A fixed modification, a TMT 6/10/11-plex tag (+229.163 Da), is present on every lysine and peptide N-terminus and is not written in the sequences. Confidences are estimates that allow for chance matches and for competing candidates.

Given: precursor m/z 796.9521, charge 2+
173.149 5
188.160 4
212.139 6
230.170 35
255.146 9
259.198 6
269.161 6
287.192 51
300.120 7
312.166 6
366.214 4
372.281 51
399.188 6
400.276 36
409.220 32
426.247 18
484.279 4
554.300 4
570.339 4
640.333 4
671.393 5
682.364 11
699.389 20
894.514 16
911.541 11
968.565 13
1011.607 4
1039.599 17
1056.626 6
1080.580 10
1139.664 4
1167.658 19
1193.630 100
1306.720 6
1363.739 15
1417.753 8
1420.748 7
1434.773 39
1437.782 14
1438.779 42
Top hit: GLP[Oxidation]GEVLGAQPGPR
Reliability: very likely
Other possibilities: none in contention
Mods: oxidation on P3 | Monoisotopic mass: 1591.8885 Da | Matched intensity: 75% | Bond coverage: 8 of 13 | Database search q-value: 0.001
Assigned peaks: 230.170 [tag ion] | 255.146 [y2-17] | 259.198 [a1] | 287.192 [b1] | 300.120 [P[Oxidation]GE internal] | 312.166 [y3-17] | 372.281 [a2] | 399.188 [P[Oxidation]GEV internal] | 400.276 [b2] | 409.220 [y4-17] | 426.247 [y4] | 554.300 [y5] | 671.393 [a5] | 682.364 [y7] | 699.389 [b5] | 894.514 [y9] | 911.541 [b7] | 968.565 [b8] | 1011.607 [a9] | 1039.599 [b9] | 1080.580 [y11] | 1139.664 [a10] | 1167.658 [b10] | 1193.630 [y12] | 1306.720 [y13]

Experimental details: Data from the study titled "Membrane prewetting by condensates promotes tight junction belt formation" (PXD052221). The origin of the sample is Canis lupus familiaris. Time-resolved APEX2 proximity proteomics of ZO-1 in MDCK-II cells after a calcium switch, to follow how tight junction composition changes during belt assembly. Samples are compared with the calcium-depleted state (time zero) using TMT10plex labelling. Experimental condition: strain: MDCK-II. Digestion of the proteins employed trypsin. The data come from Orbitrap Fusion Lumos.